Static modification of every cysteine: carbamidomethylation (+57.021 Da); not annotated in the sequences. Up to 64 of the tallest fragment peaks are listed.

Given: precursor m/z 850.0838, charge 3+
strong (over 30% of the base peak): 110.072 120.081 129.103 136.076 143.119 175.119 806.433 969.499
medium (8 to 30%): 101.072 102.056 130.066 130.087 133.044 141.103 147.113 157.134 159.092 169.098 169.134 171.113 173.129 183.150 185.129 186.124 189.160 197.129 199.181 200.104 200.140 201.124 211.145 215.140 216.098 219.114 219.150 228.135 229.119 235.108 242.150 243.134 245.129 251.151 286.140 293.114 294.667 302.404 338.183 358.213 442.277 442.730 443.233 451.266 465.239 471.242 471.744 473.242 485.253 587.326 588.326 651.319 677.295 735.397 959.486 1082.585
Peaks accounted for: 102.056 (immonium E) | 110.072 (immonium H) | 120.081 (immonium F) | 136.076 (immonium Y) | 143.119 (a(2)) | 171.113 (b(2)) | 175.119 (y(1)) | 201.124 (int(DL-CO)) | 215.140 (int(EL-CO)) | 219.114 (int(AF)) | 229.119 (int(DL)) | 235.108 (int(YA)) | 243.134 (int(EL)) | 251.151 (int(HI)) | 286.140 (b(3)) | 293.114 (int(YE)) | 294.667 (y(4) 2+) | 338.183 (y(2)) | 451.266 (y(3)) | 485.253 (y(7) 2+) | 588.326 (y(4)) | 677.295 (b(11) 2+) | 735.397 (y(5)) | 806.433 (y(6)) | 969.499 (y(7)) | 1082.585 (y(8))
Ranked matches:
* AVDLM(+15.99)THNYYELLYAFHIYR: very strong, 99%
PTMs: oxidation on M5
Chemical formula: C120H170N28O32S
Backbone bonds with an ion: 11 of 19
Source protein: Nuclear pore complex protein Nup160 (NUP160, Q12769)
Position in protein: 1072-1091
Organism: Homo sapiens
Order not shown by the fragments: A1-V2, L4-E11

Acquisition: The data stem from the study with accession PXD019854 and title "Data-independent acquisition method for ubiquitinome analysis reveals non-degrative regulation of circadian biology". Species: Homo sapiens. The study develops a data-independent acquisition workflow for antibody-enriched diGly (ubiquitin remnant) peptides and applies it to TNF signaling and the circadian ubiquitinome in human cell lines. Recorded for this sample: strain: U2OS; material: cells; treatment: MG132 (proteasome inhibitor); dose: 10 µM; time: 4 h; medium: DMEM with 10% fetal bovine serum; extract: diGly (K-ε-GG) antibody enrichment; fraction: pool P1. Digestion of the proteins employed trypsin. Spectra were acquired by HCD fragmentation; the instrument was Q Exactive.